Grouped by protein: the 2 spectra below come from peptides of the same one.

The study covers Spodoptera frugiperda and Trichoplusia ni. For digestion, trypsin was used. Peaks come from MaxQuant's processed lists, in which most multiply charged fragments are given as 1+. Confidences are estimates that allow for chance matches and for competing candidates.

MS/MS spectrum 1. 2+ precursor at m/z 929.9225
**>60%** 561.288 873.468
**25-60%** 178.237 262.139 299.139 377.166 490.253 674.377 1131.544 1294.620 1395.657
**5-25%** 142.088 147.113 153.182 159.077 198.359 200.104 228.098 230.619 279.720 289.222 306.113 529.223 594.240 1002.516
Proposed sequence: SASAM[Oxidation]TYEEAQIAIDDK - 0.99
Matched peaks: [(561.288, "y5"), (873.468, "y8"), (377.166, "y3"), (1131.544, "y10"), (1294.620, "y11"), (262.139, "y2"), (1395.657, "y12"), (299.139, "b4-H2O"), (490.253, "y4"), (674.377, "y6"), (1002.516, "y9"), (228.098, "b3-H2O"), (159.077, "b2"), (306.113, "internal SAM[Oxidation]"), (147.113, "y1"), (200.104, "internal AQ")]

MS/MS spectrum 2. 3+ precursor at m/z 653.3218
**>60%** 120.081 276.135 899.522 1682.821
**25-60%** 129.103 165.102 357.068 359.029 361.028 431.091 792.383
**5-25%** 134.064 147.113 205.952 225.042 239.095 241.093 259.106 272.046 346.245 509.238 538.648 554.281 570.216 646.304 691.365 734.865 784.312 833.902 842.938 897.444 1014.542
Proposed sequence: FQVDSETHDPVEVEAKK - 0.99
Matched peaks: [(120.081, "imm. F"), (1682.821, "y15"), (899.522, "y8"), (276.135, "b2"), (129.103, "y1-H2O"), (792.383, "y14++"), (1014.542, "y9"), (734.865, "y13++"), (897.444, "y16-NH3++"), (259.106, "b2-NH3"), (147.113, "y1"), (346.245, "y3"), (554.281, "internal PVEVE")]

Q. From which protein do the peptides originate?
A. Protein DIS3 homolog (LOC113500872, A0A7E5WAB7, Trichoplusia ni).

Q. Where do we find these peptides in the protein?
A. SASAMTYEEAQIAIDDK (587-603), FQVDSETHDPVEVEAKK (642-658).

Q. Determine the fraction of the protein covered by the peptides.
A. Out of 979 residues, 34; that is 3%.